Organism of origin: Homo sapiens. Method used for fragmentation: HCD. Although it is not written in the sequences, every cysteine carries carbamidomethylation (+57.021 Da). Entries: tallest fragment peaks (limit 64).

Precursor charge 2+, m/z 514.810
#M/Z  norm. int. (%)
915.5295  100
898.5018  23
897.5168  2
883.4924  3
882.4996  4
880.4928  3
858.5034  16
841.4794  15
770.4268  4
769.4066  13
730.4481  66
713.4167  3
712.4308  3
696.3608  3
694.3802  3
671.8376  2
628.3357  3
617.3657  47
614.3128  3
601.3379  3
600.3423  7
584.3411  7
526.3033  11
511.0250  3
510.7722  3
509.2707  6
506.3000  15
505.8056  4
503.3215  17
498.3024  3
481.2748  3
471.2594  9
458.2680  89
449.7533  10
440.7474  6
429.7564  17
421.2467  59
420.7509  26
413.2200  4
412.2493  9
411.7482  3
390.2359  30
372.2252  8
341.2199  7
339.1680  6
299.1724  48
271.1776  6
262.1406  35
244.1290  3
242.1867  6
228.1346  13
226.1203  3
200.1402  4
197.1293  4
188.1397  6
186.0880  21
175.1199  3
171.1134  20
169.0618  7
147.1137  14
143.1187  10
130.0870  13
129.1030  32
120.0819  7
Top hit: IGQLNLKDK, secure, 99%
PTMs: none; Calculated monoisotopic mass: 1027.6026 Da; Observed mass: 1027.605 Da; Order not fixed by the main ion series: none
Ions assigned:
129.1030,y1-18
130.0870,y1-17
143.1187,a2
147.1137,y1
171.1134,b2
186.0880,int. GQ
200.1402,int. LN-28
228.1346,int. LN
242.1867,int. LK
244.1290,y2-18
262.1406,y2
271.1776,a3
299.1724,b3
341.2199,int. LNL
372.2252,y3-18
390.2359,y3
420.7509,y7-18(2+)
421.2467,y7-17(2+)
429.7564,y7(2+)
449.7533,y8-17(2+)
458.2680,y8(2+)
471.2594,int. NLKD
498.3024,a5
503.3215,y4
505.8056,precursor-18(2+)
506.3000,precursor-17(2+)
509.2707,b5-17
526.3033,b5
600.3423,y5-17
617.3657,y5
712.4308,y6-18
713.4167,y6-17
730.4481,y6
841.4794,y7-17
858.5034,y7
882.4996,b8
897.5168,y8-18
898.5018,y8-17
915.5295,y8